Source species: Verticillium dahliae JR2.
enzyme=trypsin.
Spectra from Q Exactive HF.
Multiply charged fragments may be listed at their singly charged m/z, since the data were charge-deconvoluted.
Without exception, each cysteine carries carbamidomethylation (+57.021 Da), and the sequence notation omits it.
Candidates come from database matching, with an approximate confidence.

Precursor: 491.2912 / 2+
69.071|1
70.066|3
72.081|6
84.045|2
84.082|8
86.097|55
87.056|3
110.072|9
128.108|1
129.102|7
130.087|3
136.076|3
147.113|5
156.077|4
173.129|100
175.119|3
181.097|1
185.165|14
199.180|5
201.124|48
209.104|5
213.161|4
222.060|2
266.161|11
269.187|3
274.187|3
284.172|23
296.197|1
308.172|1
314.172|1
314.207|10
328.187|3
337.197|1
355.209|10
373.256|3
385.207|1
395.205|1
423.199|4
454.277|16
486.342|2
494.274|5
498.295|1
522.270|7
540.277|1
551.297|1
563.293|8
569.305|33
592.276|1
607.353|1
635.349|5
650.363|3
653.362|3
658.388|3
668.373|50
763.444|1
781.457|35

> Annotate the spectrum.
147.113 [y1], 284.172 [y2], 355.209 [y3], 454.277 [y4], 569.305 [y5], 668.373 [y6], 781.457 [y7], 201.124 [b2], 314.207 [b3], 129.102 [y1-H2O], 130.087 [y1-NH3], 266.161 [y2-H2O], 337.197 [y3-H2O], 551.297 [y5-H2O], 650.363 [y6-H2O], 763.444 [y7-H2O], 296.197 [b3-H2O], 173.129 [a2], 185.165 [int(IV-CO)], 209.104 [int(AH)], 213.161 [int(IV)], 308.172 [int(VAH)], 314.172 [int(VDV)], 328.187 [int(IVD)], 385.207 [int(VDVA)], 423.199 [int(DVAH)], 72.081 [immonium V], 84.082 [immonium K-NH3], 86.097 [immonium L/I], 110.072 [immonium H]

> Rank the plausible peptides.
SLIVDVAHK (confidence 99%)

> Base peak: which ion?
m/z 173.129 corresponds to a2, i.e. the first 2 residues (SL), charge 1+, minus CO.